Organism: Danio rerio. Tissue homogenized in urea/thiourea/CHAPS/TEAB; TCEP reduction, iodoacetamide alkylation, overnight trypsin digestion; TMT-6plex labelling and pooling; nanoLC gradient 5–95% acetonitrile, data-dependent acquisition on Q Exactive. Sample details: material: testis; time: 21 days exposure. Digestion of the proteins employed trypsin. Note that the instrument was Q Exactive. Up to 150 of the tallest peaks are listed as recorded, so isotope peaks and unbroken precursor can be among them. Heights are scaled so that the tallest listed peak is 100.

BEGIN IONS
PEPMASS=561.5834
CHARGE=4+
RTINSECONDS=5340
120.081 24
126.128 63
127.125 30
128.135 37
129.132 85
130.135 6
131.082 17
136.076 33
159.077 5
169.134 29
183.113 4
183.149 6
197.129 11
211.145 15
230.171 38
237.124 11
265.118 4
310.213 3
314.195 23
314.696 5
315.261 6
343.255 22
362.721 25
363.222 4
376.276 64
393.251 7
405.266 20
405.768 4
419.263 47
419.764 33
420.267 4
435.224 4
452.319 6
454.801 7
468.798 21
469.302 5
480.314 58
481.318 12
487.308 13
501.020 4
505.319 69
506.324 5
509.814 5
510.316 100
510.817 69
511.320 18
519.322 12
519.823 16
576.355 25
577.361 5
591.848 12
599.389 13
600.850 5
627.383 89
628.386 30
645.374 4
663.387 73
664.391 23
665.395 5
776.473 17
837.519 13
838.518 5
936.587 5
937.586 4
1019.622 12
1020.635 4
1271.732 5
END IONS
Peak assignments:
imm. F 120.08
reporter 126.13
reporter 127.13
reporter 128.14
reporter 129.13
reporter 130.14
SA-CO internal 131.08
imm. Y 136.08
SA internal 159.08
PV-CO internal 169.13
PL-CO internal 183.15
PV internal 197.13
PL internal 211.15
tag ion 230.17
TY-CO internal 237.12
TY internal 265.12
PLV internal 310.21
b3++ 314.20
b3++ M+1 314.70
a1 315.26
b1 343.26
b4++ 362.72
b4++ M+1 363.22
y1 376.28
b5++ 419.26
b5++ M+1 419.76
b5++ M+2 420.27
VTYA internal 435.22
a2 452.32
b6++ 468.80
b6++ M+1 469.30
b2 480.31
b2 M+1 481.32
y2-H2O 487.31
y2 505.32
y2 M+1 506.32
b7-H2O++ 510.32
b7-H2O++ M+1 510.82
b7-H2O++ M+2 511.32
b7++ 519.32
y3 576.36
y3 M+1 577.36
b8-H2O++ 591.85
a3 599.39
b8++ 600.85
b3 627.38
b3 M+1 628.39
y4-H2O 645.37
y4 663.39
y4 M+1 664.39
y4 M+2 665.40
y5 776.47
b5 837.52
b5 M+1 838.52
b6 936.59
b6 M+1 937.59
b7-H2O 1019.62
b9 1271.73
Match: [+229.1629]-IHFPLVTYAPVISAEK[+229.1629]
Conf.: very high
Could also be: n/a
PTMs: a TMT 6/10/11-plex tag on the N-terminus and a TMT 6/10/11-plex tag on K16 | Error: -3.8 ppm | Share of listed intensity explained: 95% | Bonds covered: 14 of 15 | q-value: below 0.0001 | Protein match: Tubulin alpha chain (tuba7l, Q6GQM1) | Organism: Danio rerio | Observed mass: 2242.304 Da | Order taken from the database: P10-V11